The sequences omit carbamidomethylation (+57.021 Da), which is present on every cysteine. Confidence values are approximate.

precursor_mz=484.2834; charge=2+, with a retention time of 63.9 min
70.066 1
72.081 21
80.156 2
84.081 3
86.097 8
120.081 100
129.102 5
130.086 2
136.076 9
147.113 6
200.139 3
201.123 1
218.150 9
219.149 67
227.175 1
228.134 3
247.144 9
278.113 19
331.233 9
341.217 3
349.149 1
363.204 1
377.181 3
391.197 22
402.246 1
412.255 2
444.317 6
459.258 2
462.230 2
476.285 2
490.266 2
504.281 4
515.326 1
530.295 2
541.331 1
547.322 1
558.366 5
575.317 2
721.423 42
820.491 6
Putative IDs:
#1 FVYNLLAK | confident
Modifications: none | Formula: C48H74N10O11 | Explained intensity: 95% | Bond coverage: 7 of 7 | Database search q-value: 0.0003 | Source protein: RagB/SusD domain protein (PBR_0731, D8DT52) | Protein positions: 205-212 | Measured neutral mass: 966.552 Da
Assigned peaks:
* 147.11 = y(1)
* 218.15 = y(2)
* 331.23 = y(3)
* 444.32 = y(4)
* 558.37 = y(5)
* 721.42 = y(6)
* 820.49 = y(7)
* 247.14 = b(2)
* 129.10 = y(1)-18
* 130.09 = y(1)-17
* 200.14 = y(2)-18
* 201.12 = y(2)-17
* 541.33 = y(5)-17
* 219.15 = a(2)
* 227.18 = int LL
* 228.13 = int NL
* 278.11 = int YN
* 341.22 = int NLL
* 377.18 = int VYN
* 391.20 = int YNL
* 412.26 = int NLLA
* 490.27 = int VYNL
* 504.28 = int YNLL
* 72.08 = imm(V)
* 84.08 = imm(K-17)
* 86.10 = imm(L/I)
* 120.08 = imm(F)
* 136.08 = imm(Y)

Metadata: The analysed material came from Segatella baroniae B14. Experimental condition: strain: B14; material: cells; medium: M2-B. Protein cleavage by trypsin. These are HCD spectra acquired on Q Exactive HF.